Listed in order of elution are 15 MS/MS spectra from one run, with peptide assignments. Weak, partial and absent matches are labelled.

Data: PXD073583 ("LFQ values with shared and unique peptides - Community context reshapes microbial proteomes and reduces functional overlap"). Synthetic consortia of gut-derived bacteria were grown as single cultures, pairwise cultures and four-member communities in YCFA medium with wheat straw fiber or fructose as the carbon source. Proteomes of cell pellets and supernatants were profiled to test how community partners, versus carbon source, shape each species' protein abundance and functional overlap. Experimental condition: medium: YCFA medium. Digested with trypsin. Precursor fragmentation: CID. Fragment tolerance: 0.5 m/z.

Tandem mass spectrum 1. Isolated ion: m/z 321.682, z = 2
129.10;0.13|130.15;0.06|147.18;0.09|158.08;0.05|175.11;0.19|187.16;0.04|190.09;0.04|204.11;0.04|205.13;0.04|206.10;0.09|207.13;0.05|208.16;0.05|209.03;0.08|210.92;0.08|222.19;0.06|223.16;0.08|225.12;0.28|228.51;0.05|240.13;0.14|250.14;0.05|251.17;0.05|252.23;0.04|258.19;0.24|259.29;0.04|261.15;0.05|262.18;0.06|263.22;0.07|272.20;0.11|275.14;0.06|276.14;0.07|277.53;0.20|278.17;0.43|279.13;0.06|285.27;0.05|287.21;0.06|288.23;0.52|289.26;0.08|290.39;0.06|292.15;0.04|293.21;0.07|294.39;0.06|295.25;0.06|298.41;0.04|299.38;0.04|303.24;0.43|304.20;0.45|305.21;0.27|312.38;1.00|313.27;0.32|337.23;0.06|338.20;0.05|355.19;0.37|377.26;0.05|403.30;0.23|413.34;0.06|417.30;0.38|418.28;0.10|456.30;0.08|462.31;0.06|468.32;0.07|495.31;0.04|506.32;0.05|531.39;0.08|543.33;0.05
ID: unidentified
Neutral mass: 641.349 Da

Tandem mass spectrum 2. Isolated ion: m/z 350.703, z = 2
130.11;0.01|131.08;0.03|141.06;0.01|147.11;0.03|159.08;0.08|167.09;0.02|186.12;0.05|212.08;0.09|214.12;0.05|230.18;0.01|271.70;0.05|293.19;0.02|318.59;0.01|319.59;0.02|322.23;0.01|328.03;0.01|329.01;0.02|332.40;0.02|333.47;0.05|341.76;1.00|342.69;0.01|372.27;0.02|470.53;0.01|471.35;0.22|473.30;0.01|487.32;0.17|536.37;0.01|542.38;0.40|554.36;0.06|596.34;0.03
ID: GTAPVQK (confidence 75%)
Neutral mass: 699.391 Da
Peak assignments:
| m/z | ion |
|---|---|
| 147.11 | y1 +K |
| 471.35 | y4 +PVQ |
| 542.38 | y5 +A |
| 271.70 | y5++ |
| 159.08 | b2 +GT |
| 554.36 | b6 |
| 212.08 | b3-H2O |
| 131.08 | a2 |
| 341.76 | precursor-H2O++ |

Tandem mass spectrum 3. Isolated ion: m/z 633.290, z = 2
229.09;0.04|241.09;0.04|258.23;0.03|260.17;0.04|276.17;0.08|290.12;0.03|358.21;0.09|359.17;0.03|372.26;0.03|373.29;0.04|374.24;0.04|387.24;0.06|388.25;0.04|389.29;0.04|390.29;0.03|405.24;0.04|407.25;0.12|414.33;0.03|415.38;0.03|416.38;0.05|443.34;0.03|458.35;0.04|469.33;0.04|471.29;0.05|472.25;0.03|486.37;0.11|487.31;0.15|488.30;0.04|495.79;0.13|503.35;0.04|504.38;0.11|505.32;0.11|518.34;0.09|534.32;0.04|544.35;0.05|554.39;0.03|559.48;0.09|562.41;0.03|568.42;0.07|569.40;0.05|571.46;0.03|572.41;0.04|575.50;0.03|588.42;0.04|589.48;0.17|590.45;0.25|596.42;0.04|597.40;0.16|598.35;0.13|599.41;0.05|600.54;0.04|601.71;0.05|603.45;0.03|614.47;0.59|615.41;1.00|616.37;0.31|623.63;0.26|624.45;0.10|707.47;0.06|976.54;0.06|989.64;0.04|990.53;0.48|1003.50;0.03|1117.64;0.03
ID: no confident match
Neutral mass: 1264.565 Da

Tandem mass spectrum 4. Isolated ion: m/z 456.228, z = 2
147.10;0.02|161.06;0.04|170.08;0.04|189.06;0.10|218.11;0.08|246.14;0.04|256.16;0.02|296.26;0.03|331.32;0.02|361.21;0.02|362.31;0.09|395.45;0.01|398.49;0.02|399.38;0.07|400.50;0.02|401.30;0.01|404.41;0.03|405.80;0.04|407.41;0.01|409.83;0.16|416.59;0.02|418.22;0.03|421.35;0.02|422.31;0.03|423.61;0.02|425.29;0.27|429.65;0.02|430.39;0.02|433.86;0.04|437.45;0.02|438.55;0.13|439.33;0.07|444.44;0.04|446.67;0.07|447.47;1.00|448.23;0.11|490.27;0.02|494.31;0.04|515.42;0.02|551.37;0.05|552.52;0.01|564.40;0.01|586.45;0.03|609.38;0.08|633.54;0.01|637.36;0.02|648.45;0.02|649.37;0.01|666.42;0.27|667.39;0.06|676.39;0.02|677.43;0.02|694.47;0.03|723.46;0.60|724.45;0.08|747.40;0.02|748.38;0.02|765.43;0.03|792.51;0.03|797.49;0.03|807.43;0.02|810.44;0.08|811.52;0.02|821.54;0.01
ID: TSNDYIAK (confidence 95%)
Organism: Butyrivibrio fibrisolvens | Neutral mass: 910.441 Da | Stretches of unproven order: none
Peak assignments:
| m/z | ion |
|---|---|
| 218.11 | y2 +AK |
| 331.32 | y3 +I |
| 494.31 | y4 +Y |
| 609.38 | y5 +D |
| 723.46 | y6 +N |
| 362.31 | y6++ |
| 810.44 | y7 +S |
| 405.80 | y7++ |
| 189.06 | b2 +TS |
| 418.22 | b4 +ND |
| 694.47 | b6 +YI |
| 765.43 | b7 +A |
| 792.51 | y7-H2O |
| 747.40 | b7-H2O |
| 161.06 | a2 |
| 666.42 | a6 |
| 447.47 | precursor-H2O++ |
| 724.45 | y6 iso1 |
| 811.52 | y7 iso1 |

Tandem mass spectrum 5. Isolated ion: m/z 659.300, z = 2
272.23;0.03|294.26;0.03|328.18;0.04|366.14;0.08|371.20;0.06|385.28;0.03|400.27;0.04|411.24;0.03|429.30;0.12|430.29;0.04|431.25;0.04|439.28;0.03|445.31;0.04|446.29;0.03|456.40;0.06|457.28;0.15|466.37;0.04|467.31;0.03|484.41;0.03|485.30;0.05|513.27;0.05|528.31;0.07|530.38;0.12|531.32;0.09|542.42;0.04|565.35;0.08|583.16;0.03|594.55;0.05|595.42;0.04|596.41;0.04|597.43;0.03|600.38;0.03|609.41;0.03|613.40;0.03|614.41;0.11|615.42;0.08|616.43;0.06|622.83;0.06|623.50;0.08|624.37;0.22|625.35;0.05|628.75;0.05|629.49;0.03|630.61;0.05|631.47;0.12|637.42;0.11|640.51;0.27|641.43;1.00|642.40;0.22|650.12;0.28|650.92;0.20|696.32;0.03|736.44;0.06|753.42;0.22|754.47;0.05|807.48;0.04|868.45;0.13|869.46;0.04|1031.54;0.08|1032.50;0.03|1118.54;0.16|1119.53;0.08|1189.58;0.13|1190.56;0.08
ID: KASYDGSTMMAR (confidence 95%)
Organism: Butyrivibrio fibrisolvens | Neutral mass: 1316.585 Da | Stretches of unproven order: T8-R12
Peak assignments:
| m/z | ion |
|---|---|
| 609.41 | y5 |
| 696.32 | y6 +S |
| 753.42 | y7 +G |
| 868.45 | y8 +D |
| 1031.54 | y9 +Y |
| 1118.54 | y10 +S |
| 1189.58 | y11 +A |
| 565.35 | b5 |
| 736.44 | y7-NH3 |
| 650.12 | precursor-H2O++ |
| 754.47 | y7 iso1 |
| 869.46 | y8 iso1 |
| 1032.50 | y9 iso1 |
| 1119.53 | y10 iso1 |
| 1190.56 | y11 iso1 |

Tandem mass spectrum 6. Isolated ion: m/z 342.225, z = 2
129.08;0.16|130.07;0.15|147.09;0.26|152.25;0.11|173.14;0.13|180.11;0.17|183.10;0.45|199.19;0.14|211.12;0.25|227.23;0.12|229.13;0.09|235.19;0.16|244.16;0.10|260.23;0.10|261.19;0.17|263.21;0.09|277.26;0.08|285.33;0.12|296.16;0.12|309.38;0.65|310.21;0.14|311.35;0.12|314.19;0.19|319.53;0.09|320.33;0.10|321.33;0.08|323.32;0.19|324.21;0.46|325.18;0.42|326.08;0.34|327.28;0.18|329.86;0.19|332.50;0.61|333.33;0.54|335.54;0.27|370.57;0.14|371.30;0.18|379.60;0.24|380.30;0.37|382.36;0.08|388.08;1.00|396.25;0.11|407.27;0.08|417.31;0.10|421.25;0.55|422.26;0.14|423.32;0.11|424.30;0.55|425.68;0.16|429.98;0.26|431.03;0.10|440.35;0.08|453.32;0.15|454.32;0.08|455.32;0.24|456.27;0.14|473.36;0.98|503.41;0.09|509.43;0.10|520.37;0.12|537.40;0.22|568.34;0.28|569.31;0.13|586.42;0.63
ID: no reliable match
Neutral mass: 682.435 Da

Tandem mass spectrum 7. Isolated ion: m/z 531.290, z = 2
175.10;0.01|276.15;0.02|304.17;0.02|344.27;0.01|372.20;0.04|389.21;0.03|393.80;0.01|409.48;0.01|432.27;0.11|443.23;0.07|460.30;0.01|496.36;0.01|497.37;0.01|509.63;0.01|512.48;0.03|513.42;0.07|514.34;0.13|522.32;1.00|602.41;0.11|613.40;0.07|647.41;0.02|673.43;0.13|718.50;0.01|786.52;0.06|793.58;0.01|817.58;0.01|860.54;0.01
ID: QFIAAVQER (confidence 90%)
Organism: Butyrivibrio fibrisolvens | Neutral mass: 1060.565 Da | Stretches of unproven order: Q1-F2, A5-V6, E8-R9
Peak assignments:
| m/z | ion |
|---|---|
| 304.17 | y2 +ER |
| 432.27 | y3 +Q |
| 602.41 | y5 +AV |
| 673.43 | y6 +A |
| 786.52 | y7 +I |
| 389.21 | b3 +QFI |
| 460.30 | b4 +A |
| 372.20 | b3-NH3 |
| 443.23 | b4-NH3 |
| 613.40 | b6-NH3 |
| 514.34 | b5-NH3 or y4-NH3 |
| 522.32 | precursor-H2O++ |

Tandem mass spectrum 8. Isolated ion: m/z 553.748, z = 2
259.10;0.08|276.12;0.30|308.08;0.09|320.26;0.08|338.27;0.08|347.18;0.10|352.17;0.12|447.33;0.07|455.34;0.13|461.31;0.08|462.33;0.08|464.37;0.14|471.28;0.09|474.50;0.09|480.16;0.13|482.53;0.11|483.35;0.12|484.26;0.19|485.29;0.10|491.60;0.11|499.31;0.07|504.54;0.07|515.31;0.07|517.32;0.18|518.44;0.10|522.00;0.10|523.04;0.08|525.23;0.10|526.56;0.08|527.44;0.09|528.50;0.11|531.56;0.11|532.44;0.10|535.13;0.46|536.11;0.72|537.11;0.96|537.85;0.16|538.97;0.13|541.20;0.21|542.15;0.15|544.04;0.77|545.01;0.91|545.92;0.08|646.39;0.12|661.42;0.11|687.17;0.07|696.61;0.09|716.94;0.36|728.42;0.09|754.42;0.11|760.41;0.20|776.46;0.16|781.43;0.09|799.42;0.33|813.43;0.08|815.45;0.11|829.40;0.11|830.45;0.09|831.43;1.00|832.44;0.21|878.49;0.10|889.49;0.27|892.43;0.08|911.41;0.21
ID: not identified
Neutral mass: 1105.481 Da

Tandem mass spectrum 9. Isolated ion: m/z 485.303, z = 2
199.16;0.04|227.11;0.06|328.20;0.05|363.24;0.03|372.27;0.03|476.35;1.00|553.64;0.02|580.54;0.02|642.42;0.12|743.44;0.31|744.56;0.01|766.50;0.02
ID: ILTPEIVGK (confidence 80%)
Neutral mass: 968.591 Da
Peak assignments:
| m/z | ion |
|---|---|
| 642.42 | y6 |
| 743.44 | y7 +T |
| 372.27 | y7++ |
| 227.11 | b2 +IL |
| 328.20 | b3 +T |
| 766.50 | b7 |
| 363.24 | y7-H2O++ |
| 199.16 | a2 |
| 476.35 | precursor-H2O++ |
| 744.56 | y7 iso1 |

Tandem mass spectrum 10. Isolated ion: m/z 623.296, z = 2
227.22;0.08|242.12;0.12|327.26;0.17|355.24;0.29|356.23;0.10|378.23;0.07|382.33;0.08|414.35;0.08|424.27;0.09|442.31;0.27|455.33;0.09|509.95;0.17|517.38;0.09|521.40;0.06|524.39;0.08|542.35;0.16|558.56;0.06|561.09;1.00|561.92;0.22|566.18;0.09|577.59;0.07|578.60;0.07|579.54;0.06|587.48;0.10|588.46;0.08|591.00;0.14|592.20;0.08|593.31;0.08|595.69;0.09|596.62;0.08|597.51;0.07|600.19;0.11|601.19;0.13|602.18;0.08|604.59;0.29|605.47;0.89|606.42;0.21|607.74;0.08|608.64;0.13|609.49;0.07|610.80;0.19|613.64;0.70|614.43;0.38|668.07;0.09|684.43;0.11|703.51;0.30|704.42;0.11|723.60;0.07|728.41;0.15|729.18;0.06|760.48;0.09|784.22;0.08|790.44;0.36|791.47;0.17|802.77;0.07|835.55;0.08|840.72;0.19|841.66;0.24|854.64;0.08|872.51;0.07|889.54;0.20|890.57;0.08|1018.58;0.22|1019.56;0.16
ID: no confident match
Neutral mass: 1244.577 Da

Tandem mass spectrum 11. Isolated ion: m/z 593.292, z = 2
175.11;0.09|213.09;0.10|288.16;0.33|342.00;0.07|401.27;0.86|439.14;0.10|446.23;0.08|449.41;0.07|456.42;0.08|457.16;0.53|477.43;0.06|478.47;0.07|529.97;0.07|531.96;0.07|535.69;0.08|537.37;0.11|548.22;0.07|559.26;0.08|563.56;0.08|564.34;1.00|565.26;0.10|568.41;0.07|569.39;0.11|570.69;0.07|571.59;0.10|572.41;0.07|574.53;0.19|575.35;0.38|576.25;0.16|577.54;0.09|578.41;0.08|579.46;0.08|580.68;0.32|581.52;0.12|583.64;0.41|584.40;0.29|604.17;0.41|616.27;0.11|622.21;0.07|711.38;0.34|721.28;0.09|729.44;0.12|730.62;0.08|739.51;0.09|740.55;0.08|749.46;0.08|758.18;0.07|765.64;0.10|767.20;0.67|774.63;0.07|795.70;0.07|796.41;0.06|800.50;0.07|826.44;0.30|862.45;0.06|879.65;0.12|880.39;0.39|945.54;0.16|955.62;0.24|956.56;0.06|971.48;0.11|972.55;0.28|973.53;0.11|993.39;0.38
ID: ETEDFYLIR (confidence 99%)
Organism: Butyrivibrio fibrisolvens | Neutral mass: 1184.569 Da | Stretches of unproven order: E1-T2
Peak assignments:
| m/z | ion |
|---|---|
| 175.11 | y1 +R |
| 288.16 | y2 +I |
| 401.27 | y3 +L |
| 564.34 | y4 +Y |
| 711.38 | y5 +F |
| 826.44 | y6 +D |
| 955.62 | y7 +E |
| 478.47 | y7++ |
| 622.21 | b5 |
| 213.09 | b2-H2O |
| 342.00 | b3-H2O |
| 457.16 | b4-H2O |
| 604.17 | b5-H2O |
| 767.20 | b6-H2O |
| 880.39 | b7-H2O |
| 993.39 | b8-H2O |
| 565.26 | y4 iso1 |
| 956.56 | y7 iso1 |

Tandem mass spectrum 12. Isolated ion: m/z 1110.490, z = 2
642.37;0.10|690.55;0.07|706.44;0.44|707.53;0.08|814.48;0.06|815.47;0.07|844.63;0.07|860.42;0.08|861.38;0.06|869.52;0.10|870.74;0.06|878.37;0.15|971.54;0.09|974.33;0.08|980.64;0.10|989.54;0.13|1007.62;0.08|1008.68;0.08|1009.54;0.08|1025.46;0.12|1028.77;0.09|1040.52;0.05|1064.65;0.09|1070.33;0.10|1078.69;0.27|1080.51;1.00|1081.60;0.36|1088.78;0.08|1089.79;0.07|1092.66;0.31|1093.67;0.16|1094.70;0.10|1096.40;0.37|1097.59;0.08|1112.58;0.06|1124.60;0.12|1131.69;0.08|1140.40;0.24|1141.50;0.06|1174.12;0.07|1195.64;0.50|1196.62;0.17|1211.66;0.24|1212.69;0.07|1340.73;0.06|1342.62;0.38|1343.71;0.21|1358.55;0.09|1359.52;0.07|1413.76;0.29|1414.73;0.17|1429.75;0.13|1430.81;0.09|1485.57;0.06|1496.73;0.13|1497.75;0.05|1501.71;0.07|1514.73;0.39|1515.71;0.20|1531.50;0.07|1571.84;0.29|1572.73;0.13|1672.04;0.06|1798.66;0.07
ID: unidentified
Neutral mass: 2218.965 Da

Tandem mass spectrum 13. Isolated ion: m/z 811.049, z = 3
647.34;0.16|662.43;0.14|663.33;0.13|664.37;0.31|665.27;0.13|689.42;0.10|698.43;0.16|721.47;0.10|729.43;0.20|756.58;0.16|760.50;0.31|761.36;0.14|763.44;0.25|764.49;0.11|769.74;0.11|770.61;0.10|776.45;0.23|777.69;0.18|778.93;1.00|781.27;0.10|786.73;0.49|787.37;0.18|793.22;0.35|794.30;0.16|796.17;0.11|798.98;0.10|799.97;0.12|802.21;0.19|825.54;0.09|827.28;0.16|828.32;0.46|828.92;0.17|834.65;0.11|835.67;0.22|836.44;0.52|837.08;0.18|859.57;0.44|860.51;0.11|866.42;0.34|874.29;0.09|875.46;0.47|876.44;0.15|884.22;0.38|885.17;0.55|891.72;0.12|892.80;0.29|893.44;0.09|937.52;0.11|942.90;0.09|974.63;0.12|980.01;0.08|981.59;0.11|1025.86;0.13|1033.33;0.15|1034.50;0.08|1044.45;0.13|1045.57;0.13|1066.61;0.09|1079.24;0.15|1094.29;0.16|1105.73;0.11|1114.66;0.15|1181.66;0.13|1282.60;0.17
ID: unassigned
Neutral mass: 2430.125 Da

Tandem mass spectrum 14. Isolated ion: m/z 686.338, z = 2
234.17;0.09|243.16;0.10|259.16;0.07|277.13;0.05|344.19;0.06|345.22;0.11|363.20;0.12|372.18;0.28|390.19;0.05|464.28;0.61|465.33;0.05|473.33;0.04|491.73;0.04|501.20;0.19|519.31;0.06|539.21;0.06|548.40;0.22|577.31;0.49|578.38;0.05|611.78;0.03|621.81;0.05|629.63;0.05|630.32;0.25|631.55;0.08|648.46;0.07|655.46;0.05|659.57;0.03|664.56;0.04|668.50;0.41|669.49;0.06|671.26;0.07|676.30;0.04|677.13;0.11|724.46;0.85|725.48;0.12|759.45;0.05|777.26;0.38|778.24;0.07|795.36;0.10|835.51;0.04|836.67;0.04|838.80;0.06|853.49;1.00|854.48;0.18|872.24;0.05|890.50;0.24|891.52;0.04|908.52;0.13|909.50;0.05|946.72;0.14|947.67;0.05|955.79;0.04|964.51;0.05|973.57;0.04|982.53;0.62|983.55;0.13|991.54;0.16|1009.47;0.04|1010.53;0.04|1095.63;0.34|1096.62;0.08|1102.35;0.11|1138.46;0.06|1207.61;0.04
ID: FELSTATTGTSEK (confidence 65%)
Neutral mass: 1370.661 Da
Peak assignments:
| m/z | ion |
|---|---|
| 363.20 | y3 +SEK |
| 464.28 | y4 +T |
| 982.53 | y10 |
| 1095.63 | y11 +L |
| 548.40 | y11++ |
| 277.13 | b2 +FE |
| 390.19 | b3 +L |
| 578.38 | b5 +ST |
| 908.52 | b9 |
| 1009.47 | b10 +T |
| 345.22 | y3-H2O |
| 964.51 | y10-H2O |
| 372.18 | b3-H2O |
| 890.50 | b9-H2O |
| 991.54 | b10-H2O |
| 677.13 | precursor-H2O++ |
| 465.33 | y4 iso1 |
| 891.52 | b9-H2O iso1 |
| 909.50 | b9 iso1 |
| 983.55 | y10 iso1 |

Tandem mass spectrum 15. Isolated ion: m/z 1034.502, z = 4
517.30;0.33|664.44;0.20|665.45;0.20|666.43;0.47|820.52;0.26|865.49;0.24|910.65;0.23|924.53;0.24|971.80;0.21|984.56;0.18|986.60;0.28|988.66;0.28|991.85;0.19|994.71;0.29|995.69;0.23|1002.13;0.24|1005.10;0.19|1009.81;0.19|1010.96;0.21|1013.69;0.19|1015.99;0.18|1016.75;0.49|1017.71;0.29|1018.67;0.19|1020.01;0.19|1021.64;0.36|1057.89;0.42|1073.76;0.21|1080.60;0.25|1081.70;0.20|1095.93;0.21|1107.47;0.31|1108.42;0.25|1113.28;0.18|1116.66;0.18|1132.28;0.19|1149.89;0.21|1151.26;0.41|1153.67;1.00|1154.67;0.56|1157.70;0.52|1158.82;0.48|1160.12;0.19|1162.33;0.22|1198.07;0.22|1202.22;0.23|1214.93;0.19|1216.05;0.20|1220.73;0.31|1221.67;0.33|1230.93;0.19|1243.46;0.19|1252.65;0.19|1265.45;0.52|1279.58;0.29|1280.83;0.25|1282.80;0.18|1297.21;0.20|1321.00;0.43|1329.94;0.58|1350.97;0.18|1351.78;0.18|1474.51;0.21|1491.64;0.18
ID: no peptide assigned
Neutral mass: 4133.979 Da